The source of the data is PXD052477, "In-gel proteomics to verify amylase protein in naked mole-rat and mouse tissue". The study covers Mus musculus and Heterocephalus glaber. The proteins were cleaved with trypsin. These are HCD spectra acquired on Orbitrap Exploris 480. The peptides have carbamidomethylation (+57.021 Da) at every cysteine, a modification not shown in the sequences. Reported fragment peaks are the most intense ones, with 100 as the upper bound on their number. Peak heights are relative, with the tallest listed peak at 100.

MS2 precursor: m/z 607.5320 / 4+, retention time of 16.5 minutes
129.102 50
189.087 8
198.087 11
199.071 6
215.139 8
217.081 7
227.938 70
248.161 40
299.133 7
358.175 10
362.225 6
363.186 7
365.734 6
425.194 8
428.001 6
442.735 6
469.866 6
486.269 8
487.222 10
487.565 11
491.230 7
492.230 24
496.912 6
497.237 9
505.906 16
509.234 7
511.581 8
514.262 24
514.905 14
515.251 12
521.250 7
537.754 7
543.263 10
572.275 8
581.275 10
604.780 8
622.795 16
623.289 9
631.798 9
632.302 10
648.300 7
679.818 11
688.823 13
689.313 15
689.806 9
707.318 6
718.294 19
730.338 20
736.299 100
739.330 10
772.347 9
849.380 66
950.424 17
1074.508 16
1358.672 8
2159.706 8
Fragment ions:
| m/z | ion |
|---|---|
| 248.161 | y2 +TK |
| 363.186 | y3 +D |
| 492.230 | y4 +E |
| 736.299 | y6 +ED |
| 849.380 | y7 +I |
| 425.194 | y7^2 |
| 950.424 | y8 +T |
| 358.175 | b3 +KND |
| 514.262 | b5 +GV |
| 1074.508 | b10 |
| 537.754 | b10^2 |
| 581.275 | b11^2 +S |
| 631.798 | b12^2 +T |
| 688.823 | b13^2 +N |
| 739.330 | b14^2 +T |
| 129.102 | y1-H2O |
| 718.294 | y6-H2O |
| 497.237 | b5-NH3 |
| 572.275 | b11-H2O^2 |
| 622.795 | b12-H2O^2 |
| 623.289 | b12-NH3^2 |
| 679.818 | b13-H2O^2 |
| 730.338 | b14-H2O^2 |
| 486.269 | a5 |
| 189.087 | int. ST |
| 199.071 | int. ES-H2O |
| 215.139 | int. TI |
| 217.081 | int. ES |
| 632.302 | b12^2 M+1 |
Suggested sequence: KNDGVKESSESTNTTIEDEDTK
Confidence in the match: high, 99%
Modifications: none; Molecular formula: C96H159N27O46; Calculated monoisotopic mass: 2426.0933 Da; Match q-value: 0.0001